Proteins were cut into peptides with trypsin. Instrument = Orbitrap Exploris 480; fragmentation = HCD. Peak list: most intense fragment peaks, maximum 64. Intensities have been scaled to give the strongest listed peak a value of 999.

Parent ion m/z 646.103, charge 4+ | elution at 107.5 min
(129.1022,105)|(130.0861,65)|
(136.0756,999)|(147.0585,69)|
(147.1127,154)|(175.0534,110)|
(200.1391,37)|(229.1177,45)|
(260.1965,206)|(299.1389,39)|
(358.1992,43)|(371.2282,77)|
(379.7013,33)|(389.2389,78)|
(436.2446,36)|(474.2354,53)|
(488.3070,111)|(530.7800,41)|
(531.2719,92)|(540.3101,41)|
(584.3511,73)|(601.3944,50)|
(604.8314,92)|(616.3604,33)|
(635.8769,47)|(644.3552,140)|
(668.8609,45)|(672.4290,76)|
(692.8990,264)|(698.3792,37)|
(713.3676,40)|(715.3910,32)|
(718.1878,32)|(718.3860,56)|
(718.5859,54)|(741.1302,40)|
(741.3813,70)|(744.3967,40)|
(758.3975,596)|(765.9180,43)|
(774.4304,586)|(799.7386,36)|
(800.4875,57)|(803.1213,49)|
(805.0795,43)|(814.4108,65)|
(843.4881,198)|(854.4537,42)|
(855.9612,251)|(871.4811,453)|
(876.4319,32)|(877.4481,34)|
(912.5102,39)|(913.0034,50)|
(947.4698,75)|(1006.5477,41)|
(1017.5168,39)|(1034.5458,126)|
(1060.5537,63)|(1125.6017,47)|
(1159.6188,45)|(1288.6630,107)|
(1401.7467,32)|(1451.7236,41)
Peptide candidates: {"[Carbamyl]-MVRTINLYYNNRTVQAIVELK": 0.85}
Modifications: carbamylation on the N-terminus | Theoretical neutral mass: 2580.3846 Da | Intensity explained: 78% | Cleavages seen: 15 of 20 | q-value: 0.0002 | Measured neutral mass: 2580.383 Da
Matched peaks: {"y1-H2O": 129.1022, "y1-NH3": 130.0861, "imm(Y)": 136.0756, "a1": 147.0585, "y1": 147.1127, "b1": 175.0534, "int VE": 229.1177, "y2": 260.1965, "y3-H2O": 371.2282, "b6++": 379.7013, "y3": 389.2389, "b7++": 436.2446, "y4": 488.3070, "b4": 531.2719, "y5": 601.3944, "a5": 616.3604, "y11++": 635.8769, "b5": 644.3552, "y6": 672.4290, "y12++": 692.8990, "b6": 758.3975, "y13-NH3++": 765.9180, "y13++": 774.4304, "y7": 800.4875, "y20+++": 803.1213, "a7": 843.4881, "b7-NH3": 854.4537, "y14++": 855.9612, "b7": 871.4811, "y15++": 912.5102, "a8": 1006.5477, "b8-NH3": 1017.5168, "b8": 1034.5458}